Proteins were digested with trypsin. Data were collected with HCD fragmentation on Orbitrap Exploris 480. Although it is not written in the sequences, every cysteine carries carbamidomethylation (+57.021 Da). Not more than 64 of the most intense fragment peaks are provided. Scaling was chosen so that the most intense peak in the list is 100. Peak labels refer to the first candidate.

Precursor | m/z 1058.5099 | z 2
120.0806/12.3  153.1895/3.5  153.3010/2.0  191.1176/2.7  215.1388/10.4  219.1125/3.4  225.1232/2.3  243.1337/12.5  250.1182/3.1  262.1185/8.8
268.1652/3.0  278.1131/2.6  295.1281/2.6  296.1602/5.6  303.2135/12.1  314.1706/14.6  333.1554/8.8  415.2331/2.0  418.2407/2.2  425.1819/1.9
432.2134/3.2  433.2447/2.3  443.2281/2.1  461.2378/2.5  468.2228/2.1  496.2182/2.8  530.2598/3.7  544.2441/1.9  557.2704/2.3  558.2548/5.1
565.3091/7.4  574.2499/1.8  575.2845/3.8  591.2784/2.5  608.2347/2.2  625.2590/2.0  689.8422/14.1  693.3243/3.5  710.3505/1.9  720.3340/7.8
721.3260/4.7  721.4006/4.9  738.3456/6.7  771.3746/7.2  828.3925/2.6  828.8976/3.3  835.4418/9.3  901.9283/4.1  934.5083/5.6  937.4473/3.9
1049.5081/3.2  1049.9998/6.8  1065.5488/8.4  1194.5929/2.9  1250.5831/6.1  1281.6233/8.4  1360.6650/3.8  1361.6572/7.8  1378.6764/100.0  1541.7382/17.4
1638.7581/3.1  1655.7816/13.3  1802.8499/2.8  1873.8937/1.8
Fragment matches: [(303.2135, "y2"), (418.2407, "y3"), (565.3091, "y4"), (721.4006, "y6"), (835.4418, "y7"), (934.5083, "y8"), (1065.5488, "y9"), (1194.5929, "y10"), (1281.6233, "y11"), (1378.6764, "y12"), (689.8422, "y12^2"), (1541.7382, "y13"), (771.3746, "y13^2"), (1655.7816, "y14"), (828.3925, "y14^2"), (1802.8499, "y15"), (901.9283, "y15^2"), (1873.8937, "y16"), (937.4473, "y16^2"), (243.1337, "b2"), (314.1706, "b3"), (461.2378, "b4"), (575.2845, "b5"), (738.3456, "b6"), (1360.6650, "y12-H2O"), (1361.6572, "y12-NH3"), (1638.7581, "y14-NH3"), (225.1232, "b2-H2O"), (296.1602, "b3-H2O"), (443.2281, "b4-H2O"), (557.2704, "b5-H2O"), (558.2548, "b5-NH3"), (720.3340, "b6-H2O"), (215.1388, "a2"), (433.2447, "a4"), (710.3505, "a6"), (1049.5081, "prec-H2O^2"), (1049.9998, "prec-NH3^2"), (191.1176, "int AF-CO"), (219.1125, "int AF"), (250.1182, "int NY-CO"), (262.1185, "int FN"), (278.1131, "int NY"), (333.1554, "int AFN"), (425.1819, "int FNY"), (496.2182, "int AFNY"), (544.2441, "int PSEMV"), (120.0806, "Imm-F"), (828.8976, "y14^2 13C")]
Likeliest peptide: ELAFNYPSEMVNGVFDRK
Est. probability: 99%
Other possibilities: none close
Molecular formula: C95H142N24O29S
Precursor error: -2.0 ppm
Share of listed intensity explained: 90%
Bonds covered: 14 of 17
Taxon: Glycine max
Measured neutral mass: 2115.005 Da